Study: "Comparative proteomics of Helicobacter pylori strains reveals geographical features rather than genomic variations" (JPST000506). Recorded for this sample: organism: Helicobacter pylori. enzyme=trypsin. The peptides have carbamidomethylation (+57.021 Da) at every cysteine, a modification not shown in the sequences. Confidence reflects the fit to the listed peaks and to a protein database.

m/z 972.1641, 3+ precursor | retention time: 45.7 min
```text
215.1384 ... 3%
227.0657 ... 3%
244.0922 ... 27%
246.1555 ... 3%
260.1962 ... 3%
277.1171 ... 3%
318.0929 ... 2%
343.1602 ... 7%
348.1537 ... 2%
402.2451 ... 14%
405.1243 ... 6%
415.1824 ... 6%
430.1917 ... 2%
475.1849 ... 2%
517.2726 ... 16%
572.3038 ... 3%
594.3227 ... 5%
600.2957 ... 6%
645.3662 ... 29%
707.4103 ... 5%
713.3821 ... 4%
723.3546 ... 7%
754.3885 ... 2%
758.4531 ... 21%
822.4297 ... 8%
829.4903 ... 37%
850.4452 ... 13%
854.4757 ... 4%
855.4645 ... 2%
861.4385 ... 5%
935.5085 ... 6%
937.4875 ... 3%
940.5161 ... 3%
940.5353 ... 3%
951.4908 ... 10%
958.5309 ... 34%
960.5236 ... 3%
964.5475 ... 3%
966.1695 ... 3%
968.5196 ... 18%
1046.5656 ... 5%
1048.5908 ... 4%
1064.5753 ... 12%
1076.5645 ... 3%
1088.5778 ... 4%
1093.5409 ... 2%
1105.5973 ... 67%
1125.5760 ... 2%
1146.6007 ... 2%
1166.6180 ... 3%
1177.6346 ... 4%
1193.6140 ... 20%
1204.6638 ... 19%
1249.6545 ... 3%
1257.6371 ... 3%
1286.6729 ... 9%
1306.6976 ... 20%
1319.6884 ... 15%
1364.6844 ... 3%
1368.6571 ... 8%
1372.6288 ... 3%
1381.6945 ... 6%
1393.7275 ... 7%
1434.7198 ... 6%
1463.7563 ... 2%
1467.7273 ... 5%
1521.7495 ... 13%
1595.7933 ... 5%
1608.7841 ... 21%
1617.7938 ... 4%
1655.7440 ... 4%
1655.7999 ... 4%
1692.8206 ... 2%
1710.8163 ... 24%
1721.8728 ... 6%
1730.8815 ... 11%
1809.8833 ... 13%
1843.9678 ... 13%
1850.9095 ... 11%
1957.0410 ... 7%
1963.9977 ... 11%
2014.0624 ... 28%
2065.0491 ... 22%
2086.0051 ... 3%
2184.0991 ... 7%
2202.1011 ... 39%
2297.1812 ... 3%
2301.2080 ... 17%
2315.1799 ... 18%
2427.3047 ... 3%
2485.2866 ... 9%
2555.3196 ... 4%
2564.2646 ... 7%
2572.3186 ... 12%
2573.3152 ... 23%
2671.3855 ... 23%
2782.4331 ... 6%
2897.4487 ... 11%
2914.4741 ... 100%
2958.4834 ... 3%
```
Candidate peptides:
1) DQVSGLLHTIELSSDDVFEAIKDQVR (0.99)
Mods: none; Chemical formula: C126H204N34O45; Mass error: -0.5 ppm; Share of listed intensity explained: 76%; Bonds covered: 21 of 25; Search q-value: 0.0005
Matched peaks: 2914.47 = precursor | 1105.60 = y9 | 2202.10 = y19 | 829.49 = y7 | 958.53 = y8 | 645.37 = y5 | 244.09 = b2 | 1710.82 = b16 | 2573.32 = y23 isotope | 2671.39 = y24 | 2065.05 = y18 | 758.45 = y6 | 1608.78 = y14 | 1193.61 = b11 | 1306.70 = b12 | 1204.66 = y10 | 2315.18 = y20 | 517.27 = y4 | 1319.69 = y11 | 402.25 = y3 | 1521.75 = y13 | 850.45 = b8 | 1809.88 = b17 | 1064.58 = b10 | 2572.32 = y23 | 1850.91 = y16 | 1964.00 = y17 | 951.49 = b9 | 2485.29 = y22 | 1286.67 = y23++ | 343.16 = b3 | 2184.10 = y19-H2O | 1393.73 = b13 | 2782.43 = y25-NH3 | 1721.87 = y15 | 405.12 = int SSDD | 600.30 = b6 | 1434.72 = y12 | 1046.57 = b10-H2O | 1595.79 = b15 | 861.44 = y15++ | 594.32 = y10-NH3++ | 713.38 = b7 | 1088.58 = y9-NH3 | 227.07 = b2-NH3 | 572.30 = a6 | 277.12 = int FE | 215.14 = int TI | 2086.01 = b19 | 940.52 = y8-H2O | 2297.18 = y20-H2O | 348.15 = int FEA | 430.19 = b4 | 318.09 = int SDD